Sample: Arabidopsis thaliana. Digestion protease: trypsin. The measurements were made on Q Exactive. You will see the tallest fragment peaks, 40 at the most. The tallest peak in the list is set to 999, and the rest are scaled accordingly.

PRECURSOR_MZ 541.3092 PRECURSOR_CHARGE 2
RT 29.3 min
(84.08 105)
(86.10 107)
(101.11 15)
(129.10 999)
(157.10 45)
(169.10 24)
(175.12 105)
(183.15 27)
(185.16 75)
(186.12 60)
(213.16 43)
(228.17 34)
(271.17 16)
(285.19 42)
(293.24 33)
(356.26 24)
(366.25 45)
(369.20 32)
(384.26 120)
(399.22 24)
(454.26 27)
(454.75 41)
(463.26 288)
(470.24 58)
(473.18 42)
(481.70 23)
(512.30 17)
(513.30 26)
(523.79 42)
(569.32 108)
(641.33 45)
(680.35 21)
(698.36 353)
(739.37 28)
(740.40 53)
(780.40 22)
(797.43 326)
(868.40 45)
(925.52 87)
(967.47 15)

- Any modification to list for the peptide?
  Reportable modification: yes; carbamidomethylation on H8.

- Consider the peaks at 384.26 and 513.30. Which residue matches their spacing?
  Observed 129.04, residue mass 129.04, matched to glutamate (E).

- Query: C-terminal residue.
  That is arginine (R).

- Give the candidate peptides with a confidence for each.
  {"GVKVEVTH(cam)R": 0.90}

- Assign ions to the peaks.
  - immonium K-NH3, 84.08
- immonium K, 101.11
- a_2, 129.10
- b_2, 157.10
- y_1, 175.12
- int. VK, 228.17
- b_3, 285.19
- a_4, 356.26
- b_4-H2O, 366.25
- y_2, 369.20
- b_4, 384.26
- y_6++, 399.22
- b_8++, 454.26
- y_7-NH3++, 454.75
- y_7++, 463.26
- y_3, 470.24
- b_5, 513.30
- y_4, 569.32
- y_5-H2O, 680.35
- y_5, 698.36
- y_6-NH3, 780.40
- y_6, 797.43
- y_7, 925.52

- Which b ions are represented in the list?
  b2, b3, b4, b5 and b8.

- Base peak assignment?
  Ion: a_2. m/z: 129.10. Corresponds to the first 2 residues (GV), charge 1+, minus CO.

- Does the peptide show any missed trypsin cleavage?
  Yes, 1: after K3.

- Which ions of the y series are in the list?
  y1, y2, y3, y4, y5, y6 and y7.